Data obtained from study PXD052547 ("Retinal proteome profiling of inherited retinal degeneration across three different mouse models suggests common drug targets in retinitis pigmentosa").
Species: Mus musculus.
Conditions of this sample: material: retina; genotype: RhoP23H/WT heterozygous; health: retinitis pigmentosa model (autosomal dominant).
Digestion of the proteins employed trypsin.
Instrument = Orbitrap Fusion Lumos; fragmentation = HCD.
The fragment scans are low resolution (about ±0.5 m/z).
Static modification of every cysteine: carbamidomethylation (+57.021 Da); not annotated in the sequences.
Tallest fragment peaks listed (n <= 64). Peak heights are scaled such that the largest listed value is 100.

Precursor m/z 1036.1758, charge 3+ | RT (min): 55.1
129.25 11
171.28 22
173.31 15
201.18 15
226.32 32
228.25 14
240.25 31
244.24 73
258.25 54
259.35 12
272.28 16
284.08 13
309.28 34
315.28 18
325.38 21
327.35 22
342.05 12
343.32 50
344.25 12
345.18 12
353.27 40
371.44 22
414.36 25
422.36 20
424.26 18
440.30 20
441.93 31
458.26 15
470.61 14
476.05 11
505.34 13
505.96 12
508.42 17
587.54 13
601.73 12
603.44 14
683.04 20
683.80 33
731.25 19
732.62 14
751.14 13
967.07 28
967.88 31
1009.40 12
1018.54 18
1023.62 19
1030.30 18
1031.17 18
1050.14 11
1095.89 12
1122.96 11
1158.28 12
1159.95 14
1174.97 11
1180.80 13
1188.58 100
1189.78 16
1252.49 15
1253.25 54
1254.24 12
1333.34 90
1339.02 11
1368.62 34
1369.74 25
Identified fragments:
244.24 → y2+
458.26 → y4+
1009.40 → y10+
505.34 → y10++
1122.96 → y11+
732.62 → y14++
967.07 → y18++
1031.17 → y19++
1095.89 → y20++
1188.58 → y22++
1253.25 → y23++
1333.34 → y24++
171.28 → b2+
258.25 → b3+
371.44 → b4+
129.25 → y1-H2O+
226.32 → y2-H2O+
440.30 → y4-H2O+
240.25 → b3-H2O+
353.27 → b4-H2O+
424.26 → b5-H2O+
343.32 → a4+
414.36 → a5+
1018.54 → a10+
683.80 → y6+ or y13++
1368.62 → y25++ or b13-H2O+
1030.30 → precursor-H2O+++
Assignment: VASLACEGEQ[+0.9840]QPDTRPEDLPGATPQTLPK
Reliability: likely
Not ruled out: VASLACEGEQQ[+0.9840]PDTRPEDLPGATPQTLPK (long shot)
The peaks do not settle the modification site.
Protein: Protein piccolo (Pclo, Q9QYX7); Neutral mass: 3105.506 Da